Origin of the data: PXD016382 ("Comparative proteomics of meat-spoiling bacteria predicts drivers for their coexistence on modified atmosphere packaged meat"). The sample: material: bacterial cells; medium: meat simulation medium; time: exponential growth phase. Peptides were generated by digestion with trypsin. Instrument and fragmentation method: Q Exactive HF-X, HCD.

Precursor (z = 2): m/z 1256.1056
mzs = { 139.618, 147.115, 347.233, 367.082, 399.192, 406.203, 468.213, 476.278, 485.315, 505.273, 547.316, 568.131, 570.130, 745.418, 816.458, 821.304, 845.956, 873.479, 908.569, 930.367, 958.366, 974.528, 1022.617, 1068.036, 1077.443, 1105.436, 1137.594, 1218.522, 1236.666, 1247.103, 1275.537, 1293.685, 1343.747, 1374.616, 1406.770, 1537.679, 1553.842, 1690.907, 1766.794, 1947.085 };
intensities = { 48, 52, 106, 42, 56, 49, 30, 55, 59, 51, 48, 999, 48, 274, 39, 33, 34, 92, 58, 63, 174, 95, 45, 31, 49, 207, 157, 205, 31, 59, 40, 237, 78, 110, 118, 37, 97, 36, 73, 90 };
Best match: GGFDEEDAHFIGVYTGAPTAESIK (99%)
Mods: none | Molecular formula: C112H163N27O39 | Calculated monoisotopic mass: 2510.1601 Da | Intensity explained: 62% | Bond coverage: 15 of 23 | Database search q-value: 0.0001 | Source protein: Alpha-keto-acid decarboxylase (RAK27_02495, A0AAW9JPW6) | Location: 244-267 | Organism: Carnobacterium maltaromaticum | Measured neutral mass: 2510.197 Da
Fragment matches: 745.418 [y7]; 1293.685 [y13]; 1105.436 [b10]; 1218.522 [b11]; 958.366 [b9]; 1137.594 [y11]; 1406.770 [y14]; 1374.616 [b13]; 347.233 [y3]; 1553.842 [y15]; 974.528 [y10]; 873.479 [y9]; 1766.794 [b17]; 930.367 [a9]; 1247.103 [precursor-18^2]; 399.192 [PTAE internal]; 476.278 [y4]; 147.115 [y1]; 1077.443 [a10]; 547.316 [y5]; 1275.537 [b12]; 816.458 [y8]; 1537.679 [b14]; 1690.907 [y16]; 845.956 [y16^2]; 821.304 [b8]; 1068.036 [y20^2]; 1236.666 [y12]